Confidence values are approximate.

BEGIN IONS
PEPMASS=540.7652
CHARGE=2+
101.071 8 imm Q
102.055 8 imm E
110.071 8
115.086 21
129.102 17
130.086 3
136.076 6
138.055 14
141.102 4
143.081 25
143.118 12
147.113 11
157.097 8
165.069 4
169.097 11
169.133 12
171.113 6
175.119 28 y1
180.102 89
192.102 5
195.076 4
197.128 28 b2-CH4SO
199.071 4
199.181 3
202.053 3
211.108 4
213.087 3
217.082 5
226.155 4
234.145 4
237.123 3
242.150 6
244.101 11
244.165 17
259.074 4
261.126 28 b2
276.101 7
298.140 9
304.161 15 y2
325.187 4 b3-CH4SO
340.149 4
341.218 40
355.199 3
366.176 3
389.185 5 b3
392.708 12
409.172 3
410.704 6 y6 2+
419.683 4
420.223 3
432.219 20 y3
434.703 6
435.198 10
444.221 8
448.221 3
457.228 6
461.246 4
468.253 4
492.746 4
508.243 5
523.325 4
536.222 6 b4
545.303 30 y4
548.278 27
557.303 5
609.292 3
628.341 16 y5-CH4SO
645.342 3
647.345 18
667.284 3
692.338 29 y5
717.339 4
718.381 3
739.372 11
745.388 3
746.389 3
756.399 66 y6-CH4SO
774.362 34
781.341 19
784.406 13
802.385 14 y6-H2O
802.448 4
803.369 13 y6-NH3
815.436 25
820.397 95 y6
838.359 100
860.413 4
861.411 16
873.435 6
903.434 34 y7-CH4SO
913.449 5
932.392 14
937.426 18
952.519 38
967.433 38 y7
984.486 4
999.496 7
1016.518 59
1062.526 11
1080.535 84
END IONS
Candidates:
1. LM[+15.9949]QM[+15.9949]LQER: 90%
Mods: oxidation on M2 and oxidation on M4; Molecular formula: C43H77N13O15S2; Calculated monoisotopic mass: 1079.5104 Da; Error: +5.1 ppm; Cleavages seen: 7 of 7; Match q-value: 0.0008

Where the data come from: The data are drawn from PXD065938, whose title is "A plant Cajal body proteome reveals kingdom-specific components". The sample material stems from Nicotiana benthamiana. The sample: material: leaf nuclear fractions and isolated Cajal bodies; extract: fluorescence-activated sorted nuclei and particles, crosslink reversed; method: label-free, Orbitrap Exploris 480, top20 HCD; pooled peak list. Protease: trypsin. The software merged each recognised isotope cluster into one peak at charge 1.